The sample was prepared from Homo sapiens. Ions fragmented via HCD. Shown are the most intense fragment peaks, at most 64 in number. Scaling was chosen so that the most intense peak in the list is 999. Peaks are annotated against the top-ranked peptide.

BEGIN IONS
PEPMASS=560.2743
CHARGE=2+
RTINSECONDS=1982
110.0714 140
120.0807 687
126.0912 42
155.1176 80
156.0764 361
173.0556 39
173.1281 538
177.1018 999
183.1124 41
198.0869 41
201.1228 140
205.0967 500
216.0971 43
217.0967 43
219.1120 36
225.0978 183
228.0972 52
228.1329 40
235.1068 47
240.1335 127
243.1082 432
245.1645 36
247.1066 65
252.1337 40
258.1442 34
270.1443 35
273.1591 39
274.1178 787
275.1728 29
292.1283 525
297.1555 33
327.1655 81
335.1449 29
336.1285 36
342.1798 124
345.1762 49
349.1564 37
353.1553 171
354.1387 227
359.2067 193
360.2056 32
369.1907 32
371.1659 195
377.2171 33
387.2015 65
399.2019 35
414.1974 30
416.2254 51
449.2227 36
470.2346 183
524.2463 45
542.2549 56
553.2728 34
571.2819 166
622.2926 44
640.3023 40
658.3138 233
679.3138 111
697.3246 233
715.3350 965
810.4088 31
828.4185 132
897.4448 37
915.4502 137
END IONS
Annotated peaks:
156.0764 y1+
243.1082 y2+
371.1659 y3+
470.2346 y4+
571.2819 y5+
658.3138 y6+
715.3350 y7+
828.4185 y8+
915.4502 y9+
205.0967 b2+
292.1283 b3+
225.0978 y2-H2O+
353.1553 y3-H2O+
354.1387 y3-NH3+
553.2728 y5-H2O+
640.3023 y6-H2O+
697.3246 y7-H2O+
810.4088 y8-H2O+
897.4448 y9-H2O+
449.2227 y9-H2O++
274.1178 b3-H2O+
387.2015 b4-H2O+
177.1018 a2+
173.1281 internal-SL-CO
183.1124 internal-SL-H2O
198.0869 internal-QS-H2O
201.1228 internal-SL
216.0971 internal-QS
217.0967 internal-FS-H2O
228.1329 internal-VQ
235.1068 internal-FS
240.1335 internal-SLG-H2O
258.1442 internal-SLG
345.1762 internal-SLGS
110.0714 immonium H
120.0807 immonium F
Best match: GFSLGSTVQSH
P(correct): 0.99
Modifications: none | Formula: C48H74N14O17 | Explained intensity: 85% | From protein: Guanylate-binding protein 1 (GBP1, P32455) | Protein's organism: Homo sapiens | Precursor neutral mass: 1118.534 Da